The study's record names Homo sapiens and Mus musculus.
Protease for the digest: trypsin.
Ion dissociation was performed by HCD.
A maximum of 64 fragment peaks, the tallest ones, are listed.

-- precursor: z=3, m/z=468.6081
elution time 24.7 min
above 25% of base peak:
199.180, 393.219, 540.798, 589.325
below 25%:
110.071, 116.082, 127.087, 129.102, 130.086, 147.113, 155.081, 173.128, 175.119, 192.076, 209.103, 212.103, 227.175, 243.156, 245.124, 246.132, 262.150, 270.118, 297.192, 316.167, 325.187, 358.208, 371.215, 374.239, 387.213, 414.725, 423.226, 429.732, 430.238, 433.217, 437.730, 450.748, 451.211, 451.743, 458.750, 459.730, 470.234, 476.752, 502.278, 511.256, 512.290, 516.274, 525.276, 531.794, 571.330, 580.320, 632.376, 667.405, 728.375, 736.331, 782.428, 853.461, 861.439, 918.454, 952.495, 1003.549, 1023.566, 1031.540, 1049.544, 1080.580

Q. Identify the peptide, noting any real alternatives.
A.
1. IIPGGIADRHGGLK [0.99]

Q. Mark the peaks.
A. H immonium (110.07) | internal PG-CO (127.09) | y1-H2O (129.10) | y1-NH3 (130.09) | y1 (147.11) | internal PG (155.08) | a2 (199.18) | internal PGG (212.10) | b2 (227.18) | internal IPGG (325.19) | y4 (374.24) | y12+++ (393.22) | y10++ (512.29) | y11-H2O++ (531.79) | y11++ (540.80) | y12-H2O++ (580.32) | y12++ (589.33) | y6 (667.41) | y7 (782.43) | y8 (853.46) | y10 (1023.57) | y11 (1080.58)